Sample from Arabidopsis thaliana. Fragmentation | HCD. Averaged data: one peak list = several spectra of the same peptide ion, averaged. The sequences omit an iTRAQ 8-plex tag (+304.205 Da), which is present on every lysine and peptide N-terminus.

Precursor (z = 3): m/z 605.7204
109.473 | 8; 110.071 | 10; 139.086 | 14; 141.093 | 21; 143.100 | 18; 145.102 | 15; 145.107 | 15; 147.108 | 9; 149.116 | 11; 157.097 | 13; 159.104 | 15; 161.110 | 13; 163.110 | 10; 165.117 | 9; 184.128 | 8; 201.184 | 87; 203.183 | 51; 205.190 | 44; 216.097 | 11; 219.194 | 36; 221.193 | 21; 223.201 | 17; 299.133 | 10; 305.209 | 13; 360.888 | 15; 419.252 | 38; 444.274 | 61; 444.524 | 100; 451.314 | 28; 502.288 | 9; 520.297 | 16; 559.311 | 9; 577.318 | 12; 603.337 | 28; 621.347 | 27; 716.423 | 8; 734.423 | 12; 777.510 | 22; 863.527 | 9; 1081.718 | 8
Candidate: NTTIPTKK
ID confidence: almost certain
PTMs: only the fixed ones
Formula: C60[13C]21H143N20[15N]3O22
Monoisotopic mass: 1814.1394 Da
Identified fragments: 451.314 -> y1 | 1081.718 -> y4 | 419.252 -> b1 | 520.297 -> b2 | 621.347 -> b3 | 734.423 -> b4 | 502.288 -> b2-H2O | 603.337 -> b3-H2O | 716.423 -> b4-H2O | 305.209 -> whole tag